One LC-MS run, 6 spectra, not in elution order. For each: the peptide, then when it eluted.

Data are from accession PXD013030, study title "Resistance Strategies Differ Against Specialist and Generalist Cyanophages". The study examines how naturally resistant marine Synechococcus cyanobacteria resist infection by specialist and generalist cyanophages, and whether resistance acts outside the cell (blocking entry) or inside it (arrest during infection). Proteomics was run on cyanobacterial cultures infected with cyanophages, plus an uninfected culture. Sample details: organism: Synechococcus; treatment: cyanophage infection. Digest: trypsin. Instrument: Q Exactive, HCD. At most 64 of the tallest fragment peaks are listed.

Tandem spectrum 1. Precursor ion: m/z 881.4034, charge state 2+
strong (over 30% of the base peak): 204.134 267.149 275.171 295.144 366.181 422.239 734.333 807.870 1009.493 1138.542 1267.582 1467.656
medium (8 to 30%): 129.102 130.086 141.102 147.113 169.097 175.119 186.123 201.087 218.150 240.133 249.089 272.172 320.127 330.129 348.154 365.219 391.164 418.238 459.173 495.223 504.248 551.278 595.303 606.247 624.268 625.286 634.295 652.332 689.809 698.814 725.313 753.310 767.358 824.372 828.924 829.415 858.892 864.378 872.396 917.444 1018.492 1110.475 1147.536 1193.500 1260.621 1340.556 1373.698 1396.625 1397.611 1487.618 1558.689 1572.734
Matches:
  FFAEEEKNESGFAEK (prob. 98%)
Marked peaks: y1-H2O 129.102 | y1-NH3 130.086 | y1 147.113 | internal AE 201.087 | a2 267.149 | b2 295.144 | internal AEE 330.129 | internal FAE 348.154 | b3 366.181 | internal AEEE 459.173 | b4 495.223 | y5 551.278 | b5 624.268 | y11-H2O 2+ 625.286 | y11 2+ 634.295 | y12-H2O 2+ 689.809 | y12 2+ 698.814 | a6 725.313 | y13 2+ 734.333 | b6 753.310 | y7 767.358 | y14 2+ 807.870 | b7-NH3 864.378 | p-H2O 2+ 872.396 | y9 1009.493 | y10 1138.542 | b10-H2O 1193.500 | y11 1267.582 | y12 1396.625 | b12-H2O 1397.611 | y13 1467.656
Eluted at 108.2 min

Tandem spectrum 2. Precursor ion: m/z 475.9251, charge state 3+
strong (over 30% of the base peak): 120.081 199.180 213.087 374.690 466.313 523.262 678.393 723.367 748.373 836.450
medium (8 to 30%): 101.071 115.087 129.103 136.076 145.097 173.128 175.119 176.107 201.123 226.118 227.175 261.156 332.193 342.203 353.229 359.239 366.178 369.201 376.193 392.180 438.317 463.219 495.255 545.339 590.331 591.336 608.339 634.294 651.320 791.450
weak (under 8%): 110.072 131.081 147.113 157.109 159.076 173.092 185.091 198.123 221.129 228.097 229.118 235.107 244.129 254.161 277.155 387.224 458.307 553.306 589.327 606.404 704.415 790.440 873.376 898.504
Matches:
  RPVLPDPQFNSR (prob. 99%)
Marked peaks: imm. Q 101.071 | imm. F 120.081 | y1-H2O 157.109 | y1 175.119 | b2 254.161 | b3 353.229 | y6-NH3 2+ 366.178 | y6 2+ 374.690 | y3 376.193 | a4 438.317 | b4 466.313 | y4 523.262 | y5-NH3 634.294 | y5 651.320 | b6 678.393 | y6 748.373
Eluted at 106.2 min

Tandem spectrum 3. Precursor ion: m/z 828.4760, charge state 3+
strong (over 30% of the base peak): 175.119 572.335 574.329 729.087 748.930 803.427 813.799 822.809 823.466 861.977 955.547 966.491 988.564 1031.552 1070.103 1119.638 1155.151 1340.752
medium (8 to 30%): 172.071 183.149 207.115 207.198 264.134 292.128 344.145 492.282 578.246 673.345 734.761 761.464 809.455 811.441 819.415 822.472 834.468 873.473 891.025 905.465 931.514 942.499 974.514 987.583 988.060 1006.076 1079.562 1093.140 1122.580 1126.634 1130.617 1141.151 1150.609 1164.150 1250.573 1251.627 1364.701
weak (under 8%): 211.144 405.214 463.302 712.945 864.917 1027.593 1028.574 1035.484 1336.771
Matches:
  (pyro)-QAVPLLRPERPLVGTGLETQVAR (prob. 99%)
Marked peaks: y1 175.119 | internal PL-CO 183.149 | internal PL 211.144 | b3-H2O 264.134 | b5 492.282 | b10 2+ 572.335 | y5 574.329 | y20 3+ 734.761 | y14 2+ 748.930 | b7 761.464 | p-H2O 3+ 822.472 | p-H2O 3+ M+1 822.809 | y16 2+ 861.977 | y8 873.473 | b17 2+ 891.025 | y17-NH3 2+ 931.514 | b18 2+ 955.547 | y9 974.514 | y18-NH3 2+ 988.060 | y18-NH3 2+ M+1 988.564 | b19 2+ 1006.076 | y10 1031.552 | b20 2+ 1070.103 | b21 2+ 1119.638 | b10-NH3 1126.634 | y11 1130.617 | b22 2+ 1155.151 | b12-NH3 1336.771 | y13 1340.752
Eluted at 171.5 min

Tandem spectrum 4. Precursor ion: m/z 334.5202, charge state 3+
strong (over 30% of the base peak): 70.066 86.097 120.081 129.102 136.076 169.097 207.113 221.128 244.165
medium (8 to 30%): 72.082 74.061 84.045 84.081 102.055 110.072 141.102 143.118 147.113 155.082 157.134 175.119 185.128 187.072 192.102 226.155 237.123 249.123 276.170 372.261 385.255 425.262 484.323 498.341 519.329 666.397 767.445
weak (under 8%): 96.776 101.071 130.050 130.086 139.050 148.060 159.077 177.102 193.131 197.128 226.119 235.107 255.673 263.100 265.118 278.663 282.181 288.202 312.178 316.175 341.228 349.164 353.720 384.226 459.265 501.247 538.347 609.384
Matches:
  AYTFFKPK (prob. 99%)
Marked peaks: imm. P 70.066 | y1 2+ 74.061 | imm. K-NH3 84.081 | imm. F 120.081 | y1-H2O 129.102 | y1-NH3 130.086 | imm. Y 136.076 | y1 147.113 | a2 207.113 | y2-H2O 226.155 | b2 235.107 | y2 244.165 | y3 372.261 | y6 2+ 384.226 | y4 519.329 | y5 666.397 | y6 767.445
Eluted at 98.1 min

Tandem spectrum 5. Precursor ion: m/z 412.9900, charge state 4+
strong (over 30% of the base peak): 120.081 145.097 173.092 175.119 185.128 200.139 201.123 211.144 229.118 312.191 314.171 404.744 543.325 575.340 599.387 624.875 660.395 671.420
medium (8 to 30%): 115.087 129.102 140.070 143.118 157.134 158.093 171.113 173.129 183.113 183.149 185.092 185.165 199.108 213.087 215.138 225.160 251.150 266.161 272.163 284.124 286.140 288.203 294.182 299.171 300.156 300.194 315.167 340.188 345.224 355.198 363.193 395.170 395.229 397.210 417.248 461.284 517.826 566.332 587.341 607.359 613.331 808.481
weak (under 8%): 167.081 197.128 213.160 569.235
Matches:
  VETAVDLLHKPTGIR (prob. 99%)
Marked peaks: internal AV-CO 143.118 | internal TA-CO 145.097 | y1-NH3 158.093 | internal AV 171.113 | internal TA 173.092 | y1 175.119 | internal PT 199.108 | a2 201.123 | b2 229.118 | internal LH 251.150 | internal HK 266.161 | y5 2+ 272.163 | internal AVD 286.140 | y2 288.203 | y3 345.224 | y7 2+ 404.744 | y8 2+ 461.284 | y9 2+ 517.826 | y5 543.325 | y10-H2O 2+ 566.332 | y10 2+ 575.340 | y11 2+ 624.875 | y12 2+ 660.395 | y6 671.420 | y7 808.481
Eluted at 117.8 min

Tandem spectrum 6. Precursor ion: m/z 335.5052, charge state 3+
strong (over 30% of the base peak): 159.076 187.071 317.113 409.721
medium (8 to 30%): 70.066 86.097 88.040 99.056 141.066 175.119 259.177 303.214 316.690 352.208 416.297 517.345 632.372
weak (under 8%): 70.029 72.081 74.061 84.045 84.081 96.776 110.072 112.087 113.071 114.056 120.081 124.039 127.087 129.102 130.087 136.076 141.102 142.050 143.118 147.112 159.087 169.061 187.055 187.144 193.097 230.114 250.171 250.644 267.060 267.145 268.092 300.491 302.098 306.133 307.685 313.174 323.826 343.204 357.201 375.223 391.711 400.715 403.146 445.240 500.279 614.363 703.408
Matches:
  DADADTLKR (prob. 99%)
Marked peaks: imm. T 74.061 | imm. K-NH3 84.081 | imm. L/I 86.097 | a1 88.040 | imm. R-NH3 112.087 | a2 159.076 | b2-H2O 169.061 | y1 175.119 | b2 187.071 | y4-H2O 2+ 250.171 | y4 2+ 259.177 | b3 302.098 | y2 303.214 | y5-H2O 2+ 307.685 | y5 2+ 316.690 | y6-H2O 2+ 343.204 | y6 2+ 352.208 | y7-H2O 2+ 400.715 | internal DADT 403.146 | y7 2+ 409.721 | y3 416.297 | y8 2+ 445.240 | y4 517.345 | y5-H2O 614.363 | y5 632.372 | y6 703.408
Eluted at 47.1 min